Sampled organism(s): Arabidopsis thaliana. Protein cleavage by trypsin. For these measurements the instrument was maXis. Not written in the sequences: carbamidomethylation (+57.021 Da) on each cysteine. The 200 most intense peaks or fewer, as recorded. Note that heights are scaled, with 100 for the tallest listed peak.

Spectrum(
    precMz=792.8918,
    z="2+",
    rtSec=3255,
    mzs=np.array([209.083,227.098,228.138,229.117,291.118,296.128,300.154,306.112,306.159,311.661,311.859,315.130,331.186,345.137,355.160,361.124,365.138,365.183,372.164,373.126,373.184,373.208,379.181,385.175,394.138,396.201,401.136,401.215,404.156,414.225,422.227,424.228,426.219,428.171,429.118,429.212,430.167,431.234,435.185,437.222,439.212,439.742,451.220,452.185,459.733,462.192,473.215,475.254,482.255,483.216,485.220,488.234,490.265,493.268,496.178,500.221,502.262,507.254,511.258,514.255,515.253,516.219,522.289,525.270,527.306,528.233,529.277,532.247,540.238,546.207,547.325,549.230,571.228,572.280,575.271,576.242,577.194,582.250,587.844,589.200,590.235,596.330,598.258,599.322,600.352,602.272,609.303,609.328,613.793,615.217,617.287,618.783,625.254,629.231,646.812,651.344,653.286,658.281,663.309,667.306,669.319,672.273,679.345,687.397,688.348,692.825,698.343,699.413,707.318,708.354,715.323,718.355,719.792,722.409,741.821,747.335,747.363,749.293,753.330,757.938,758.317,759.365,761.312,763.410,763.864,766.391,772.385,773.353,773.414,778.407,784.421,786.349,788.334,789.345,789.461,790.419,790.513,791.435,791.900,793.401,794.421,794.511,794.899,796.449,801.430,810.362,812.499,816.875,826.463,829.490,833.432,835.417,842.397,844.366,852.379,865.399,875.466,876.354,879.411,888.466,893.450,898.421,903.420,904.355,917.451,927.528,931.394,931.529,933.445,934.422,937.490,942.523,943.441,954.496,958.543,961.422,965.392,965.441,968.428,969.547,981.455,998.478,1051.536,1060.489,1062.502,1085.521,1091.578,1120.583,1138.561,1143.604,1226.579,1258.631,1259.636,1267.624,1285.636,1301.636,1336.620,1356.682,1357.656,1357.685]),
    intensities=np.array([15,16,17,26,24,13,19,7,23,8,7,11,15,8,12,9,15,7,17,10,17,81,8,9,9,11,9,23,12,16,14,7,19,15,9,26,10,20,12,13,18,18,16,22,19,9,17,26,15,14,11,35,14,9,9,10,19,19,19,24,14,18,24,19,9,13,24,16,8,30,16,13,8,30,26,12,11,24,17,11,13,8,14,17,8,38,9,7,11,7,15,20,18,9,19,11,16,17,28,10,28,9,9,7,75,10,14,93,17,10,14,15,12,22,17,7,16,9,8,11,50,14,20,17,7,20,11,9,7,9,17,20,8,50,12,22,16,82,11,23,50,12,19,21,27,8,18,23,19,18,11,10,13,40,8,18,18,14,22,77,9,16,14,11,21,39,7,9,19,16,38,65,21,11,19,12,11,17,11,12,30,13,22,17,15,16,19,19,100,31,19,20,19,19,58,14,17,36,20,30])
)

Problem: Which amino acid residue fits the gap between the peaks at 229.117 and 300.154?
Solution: The residue mass of alanine (A) is 71.037, which matches the gap of 71.037.

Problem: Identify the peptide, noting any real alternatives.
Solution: EVAFSYSILSDPEK
How sure: 0.99

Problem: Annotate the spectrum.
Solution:
229.117,b2
300.154,b3
373.208,y3
401.215,y7^2
429.212,b4-H2O
451.220,int(SYSI)
488.234,y4
575.271,y5
688.348,y6
801.430,y7
879.411,b8-H2O
888.466,y8
1051.536,y9
1138.561,y10
1267.624,y11-H2O
1285.636,y11
1356.682,y12
1357.685,y12 isotope

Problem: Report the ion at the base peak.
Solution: m/z 1138.561 is due to y10, that is, the last 10 residues (SYSILSDPEK), charge 1+.

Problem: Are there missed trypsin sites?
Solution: None present.

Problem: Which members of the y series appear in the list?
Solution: y3, y4, y5, y6, y7, y8, y9, y10, y11 and y12.